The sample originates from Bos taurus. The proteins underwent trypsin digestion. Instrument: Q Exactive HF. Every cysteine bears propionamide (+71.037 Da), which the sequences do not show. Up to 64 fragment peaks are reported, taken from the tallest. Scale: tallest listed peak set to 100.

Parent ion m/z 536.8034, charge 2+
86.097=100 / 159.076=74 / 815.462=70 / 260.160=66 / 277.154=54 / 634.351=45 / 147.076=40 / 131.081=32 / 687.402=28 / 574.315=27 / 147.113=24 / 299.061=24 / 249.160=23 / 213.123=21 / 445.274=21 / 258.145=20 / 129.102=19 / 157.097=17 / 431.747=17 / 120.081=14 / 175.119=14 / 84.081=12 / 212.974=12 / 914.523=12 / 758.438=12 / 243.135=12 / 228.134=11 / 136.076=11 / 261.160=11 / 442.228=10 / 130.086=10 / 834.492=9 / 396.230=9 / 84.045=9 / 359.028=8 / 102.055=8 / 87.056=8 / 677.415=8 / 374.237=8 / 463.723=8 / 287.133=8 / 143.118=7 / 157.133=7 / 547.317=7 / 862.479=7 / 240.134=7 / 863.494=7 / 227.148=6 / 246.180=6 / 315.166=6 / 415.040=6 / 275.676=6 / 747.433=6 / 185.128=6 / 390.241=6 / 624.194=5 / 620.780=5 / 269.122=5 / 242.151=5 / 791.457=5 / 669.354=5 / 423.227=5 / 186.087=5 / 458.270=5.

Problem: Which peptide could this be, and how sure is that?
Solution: SAVGALEAQVK (0.99)

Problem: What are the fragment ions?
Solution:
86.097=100 [imm. L/I] / 159.076=74 [b2] / 815.462=70 [y8] / 260.160=66 [?] / 277.154=54 [?] / 634.351=45 [?] / 147.076=40 [?] / 131.081=32 [a2] / 687.402=28 [y6] / 574.315=27 [y5] / 147.113=24 [y1] / 299.061=24 [?] / 249.160=23 [?] / 213.123=21 [?] / 445.274=21 [y4] / 258.145=20 [b3] / 129.102=19 [y1-H2O] / 157.097=17 [int VG] / 431.747=17 [?] / 120.081=14 [?] / 175.119=14 [?] / 84.081=12 [imm. K-NH3] / 212.974=12 [?] / 914.523=12 [y9] / 758.438=12 [y7] / 243.135=12 [int LE] / 228.134=11 [int QV] / 136.076=11 [?] / 261.160=11 [?] / 442.228=10 [int LEAQ] / 130.086=10 [y1-NH3] / 834.492=9 [?] / 396.230=9 [?] / 84.045=9 [imm. E-H2O] / 359.028=8 [?] / 102.055=8 [imm. E] / 87.056=8 [?] / 677.415=8 [?] / 374.237=8 [y3] / 463.723=8 [?] / 287.133=8 [?] / 143.118=7 [?] / 157.133=7 [int AL-CO] / 547.317=7 [?] / 862.479=7 [?] / 240.134=7 [b3-H2O] / 863.494=7 [?] / 227.148=6 [?] / 246.180=6 [y2] / 315.166=6 [b4] / 415.040=6 [?] / 275.676=6 [?] / 747.433=6 [?] / 185.128=6 [int AL] / 390.241=6 [?] / 624.194=5 [?] / 620.780=5 [?] / 269.122=5 [?] / 242.151=5 [int GAL] / 791.457=5 [?] / 669.354=5 [?] / 423.227=5 [?] / 186.087=5 [?] / 458.270=5 [?].

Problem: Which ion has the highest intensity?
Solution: The peak at m/z 86.097 is imm. L/I: the immonium ion of leucine or isoleucine.

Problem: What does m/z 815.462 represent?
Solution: The annotation at m/z 815.462 is y8, which stands for the last 8 residues (GALEAQVK), charge 1+.

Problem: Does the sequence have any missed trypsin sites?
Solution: No site was missed.